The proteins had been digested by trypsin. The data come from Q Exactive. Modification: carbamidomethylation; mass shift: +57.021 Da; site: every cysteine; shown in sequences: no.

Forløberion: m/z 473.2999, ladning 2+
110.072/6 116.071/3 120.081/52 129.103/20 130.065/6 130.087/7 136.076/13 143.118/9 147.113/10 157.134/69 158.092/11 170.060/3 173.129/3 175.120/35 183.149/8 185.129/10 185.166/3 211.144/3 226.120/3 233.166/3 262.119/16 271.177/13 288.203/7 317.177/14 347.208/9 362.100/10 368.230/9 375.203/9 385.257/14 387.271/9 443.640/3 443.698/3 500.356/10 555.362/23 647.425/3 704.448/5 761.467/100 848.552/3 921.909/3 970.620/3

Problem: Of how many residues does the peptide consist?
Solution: A total of 9 residues.

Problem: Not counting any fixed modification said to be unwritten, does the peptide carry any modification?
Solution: Negative.

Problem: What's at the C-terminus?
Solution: It is arginine (R).

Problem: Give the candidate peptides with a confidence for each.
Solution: ALGGFLVLR
Match probability: 99%
Other candidates: none in contention

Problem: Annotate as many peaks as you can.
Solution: F immonium = 120.081, a2 = 157.134, y1-17 = 158.092, y1 = 175.120, b2 = 185.129, internal GGF = 262.119, y2-17 = 271.177, y2 = 288.203, internal LGGF = 375.203, y3 = 387.271, y4 = 500.356, y5 = 647.425, y6 = 704.448, y7 = 761.467

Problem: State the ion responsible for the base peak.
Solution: That's y7 at m/z 761.467, in other words the last 7 residues (GGFLVLR), charge 1+.

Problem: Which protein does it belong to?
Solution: endopeptidase La (HMPREF9195_02006, A0AA87NL21, Treponema medium), residues 383 to 391.